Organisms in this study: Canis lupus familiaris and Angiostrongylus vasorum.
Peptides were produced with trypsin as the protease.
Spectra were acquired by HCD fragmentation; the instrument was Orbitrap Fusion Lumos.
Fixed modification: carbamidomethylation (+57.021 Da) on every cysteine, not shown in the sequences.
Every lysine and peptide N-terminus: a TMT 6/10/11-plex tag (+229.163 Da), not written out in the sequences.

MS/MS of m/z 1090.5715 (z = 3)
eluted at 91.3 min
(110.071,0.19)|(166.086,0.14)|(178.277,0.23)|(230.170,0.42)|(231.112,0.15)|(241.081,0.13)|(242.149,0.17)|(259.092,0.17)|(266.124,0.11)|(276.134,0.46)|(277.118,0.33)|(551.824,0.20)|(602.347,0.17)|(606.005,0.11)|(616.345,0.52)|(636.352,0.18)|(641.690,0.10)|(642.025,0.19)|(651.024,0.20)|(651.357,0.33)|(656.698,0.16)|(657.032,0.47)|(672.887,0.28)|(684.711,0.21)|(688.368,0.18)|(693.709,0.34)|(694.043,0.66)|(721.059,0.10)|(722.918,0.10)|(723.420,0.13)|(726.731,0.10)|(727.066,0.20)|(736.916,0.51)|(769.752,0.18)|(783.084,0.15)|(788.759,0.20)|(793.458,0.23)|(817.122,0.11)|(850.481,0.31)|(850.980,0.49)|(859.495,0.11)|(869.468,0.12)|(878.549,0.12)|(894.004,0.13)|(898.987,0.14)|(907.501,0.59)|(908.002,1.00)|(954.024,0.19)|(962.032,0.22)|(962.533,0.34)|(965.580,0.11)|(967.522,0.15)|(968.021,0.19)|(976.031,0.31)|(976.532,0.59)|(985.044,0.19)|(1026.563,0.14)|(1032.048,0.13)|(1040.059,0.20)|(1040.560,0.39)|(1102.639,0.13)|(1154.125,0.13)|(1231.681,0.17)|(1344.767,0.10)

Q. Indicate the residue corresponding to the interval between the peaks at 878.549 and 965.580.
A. The residue mass of serine (S) is 87.032, which matches the gap of 87.031.

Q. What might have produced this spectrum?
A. SGFKSHELQLNNHQVQGLEEELQF, probability 99%

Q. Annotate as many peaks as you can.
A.
  166.086 y1
  878.549 b4
  965.580 b5
  1102.639 b6
  551.824 b6(2+)
  1231.681 b7
  616.345 b7(2+)
  1344.767 b8
  672.887 b8(2+)
  736.916 b9(2+)
  793.458 b10(2+)
  850.481 b11(2+)
  907.501 b12(2+)
  976.031 b13(2+)
  1040.059 b14(2+)
  276.134 y2-18
  277.118 y2-17
  898.987 b12-17(2+)
  967.522 b13-17(2+)
  110.071 immonium H
  230.170 intact tag
  850.980 b11(2+)+i
  908.002 b12(2+)+i
  968.021 b13-17(2+)+i
  976.532 b13(2+)+i
  1040.560 b14(2+)+i

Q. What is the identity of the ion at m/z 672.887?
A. The ion b8(2+) gives the peak at m/z 672.887; it corresponds to the first 8 residues (SGFKSHEL), charge 2+.

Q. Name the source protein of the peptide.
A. C4a anaphylatoxin (LOC481722, A0A8P0PB17, Canis lupus), residues 1491 to 1514 (shared; other genes: 1).

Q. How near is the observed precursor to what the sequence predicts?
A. The expected m/z is 1090.5700, making the error +1.4 ppm.

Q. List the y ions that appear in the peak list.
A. y1.